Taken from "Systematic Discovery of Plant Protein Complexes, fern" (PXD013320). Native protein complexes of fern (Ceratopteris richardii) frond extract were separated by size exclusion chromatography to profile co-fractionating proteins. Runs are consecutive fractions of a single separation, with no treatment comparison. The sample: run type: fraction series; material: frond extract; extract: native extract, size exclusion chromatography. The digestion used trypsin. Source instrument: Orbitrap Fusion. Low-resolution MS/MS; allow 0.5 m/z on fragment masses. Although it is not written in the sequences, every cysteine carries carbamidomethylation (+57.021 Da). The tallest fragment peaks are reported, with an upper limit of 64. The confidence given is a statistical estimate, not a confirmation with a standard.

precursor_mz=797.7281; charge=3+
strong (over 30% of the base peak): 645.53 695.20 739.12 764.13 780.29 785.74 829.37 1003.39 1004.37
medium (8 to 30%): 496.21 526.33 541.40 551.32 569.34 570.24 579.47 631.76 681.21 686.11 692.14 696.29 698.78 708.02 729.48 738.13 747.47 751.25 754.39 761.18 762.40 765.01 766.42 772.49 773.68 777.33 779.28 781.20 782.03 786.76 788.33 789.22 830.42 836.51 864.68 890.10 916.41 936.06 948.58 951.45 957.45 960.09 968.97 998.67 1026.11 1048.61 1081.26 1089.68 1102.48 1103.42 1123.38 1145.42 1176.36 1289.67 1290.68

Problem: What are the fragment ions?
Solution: 496.21: y_4, 772.49: y_6 +FE, 829.37: y_7 +G, 916.41: y_8 +S, 1003.39: y_9 +S, 1102.48: y_10 +V, 968.97: y_18^2, 526.33: b_5, 1289.67: b_12, 645.53: b_12^2, 695.20: b_13^2 +V, 948.58: b_18^2, 957.45: b_9-18, 729.48: b_14-18^2, 773.68: y_6 iso1, 830.42: y_7 iso1, 1004.37: y_9 iso1, 1103.42: y_10 iso1, 1290.68: b_12 iso1

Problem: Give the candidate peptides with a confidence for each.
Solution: {"IVELATNSFSNLVSSGFESDFK": "high"}

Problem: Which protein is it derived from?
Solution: Thioredoxin-like fold domain-containing protein (KP509_19G031900, A0A8T2SKX8), residues 138 to 159.

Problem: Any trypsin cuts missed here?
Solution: No, none.

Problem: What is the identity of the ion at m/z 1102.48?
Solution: Ion y_10 is the peak at m/z 1102.48: the last 10 residues (VSSGFESDFK), charge 1+.